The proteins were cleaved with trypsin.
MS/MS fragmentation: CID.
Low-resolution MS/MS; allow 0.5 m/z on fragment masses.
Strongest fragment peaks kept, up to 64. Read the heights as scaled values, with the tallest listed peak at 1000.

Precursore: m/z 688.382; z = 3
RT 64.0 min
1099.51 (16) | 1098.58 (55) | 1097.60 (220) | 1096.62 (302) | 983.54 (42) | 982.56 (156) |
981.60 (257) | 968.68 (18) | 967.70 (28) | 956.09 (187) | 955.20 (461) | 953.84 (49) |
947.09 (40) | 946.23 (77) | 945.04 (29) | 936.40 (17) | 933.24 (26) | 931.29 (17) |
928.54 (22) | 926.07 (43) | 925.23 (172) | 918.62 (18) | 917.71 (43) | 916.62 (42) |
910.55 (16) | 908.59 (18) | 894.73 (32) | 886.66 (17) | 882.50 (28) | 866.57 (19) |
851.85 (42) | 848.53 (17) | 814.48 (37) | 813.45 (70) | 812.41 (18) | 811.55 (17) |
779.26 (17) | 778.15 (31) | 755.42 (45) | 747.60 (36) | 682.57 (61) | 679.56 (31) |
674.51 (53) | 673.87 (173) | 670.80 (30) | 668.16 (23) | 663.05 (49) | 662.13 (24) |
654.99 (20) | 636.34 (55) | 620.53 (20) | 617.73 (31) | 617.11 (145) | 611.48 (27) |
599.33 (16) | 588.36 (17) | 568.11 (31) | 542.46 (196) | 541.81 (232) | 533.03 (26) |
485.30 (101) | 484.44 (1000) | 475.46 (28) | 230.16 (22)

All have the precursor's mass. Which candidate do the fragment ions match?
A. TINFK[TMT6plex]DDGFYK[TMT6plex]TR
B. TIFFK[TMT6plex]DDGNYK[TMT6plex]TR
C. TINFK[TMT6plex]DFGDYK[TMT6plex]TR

Choose B, TIFFK[TMT6plex]DDGNYK[TMT6plex]TR.

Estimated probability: 99%
Identified fragments:
- 484.44: y6²⁺
- 1096.62: b7
- 981.60: b6 or y12²⁺
- 541.81: y7²⁺
- 1097.60: b7 isotope
- 925.23: y11²⁺
- 617.11: y11³⁺
- 894.73: b11²⁺
- 778.15: y9²⁺
- 945.04: b12²⁺
- 967.70: y6
- 968.68: y6 isotope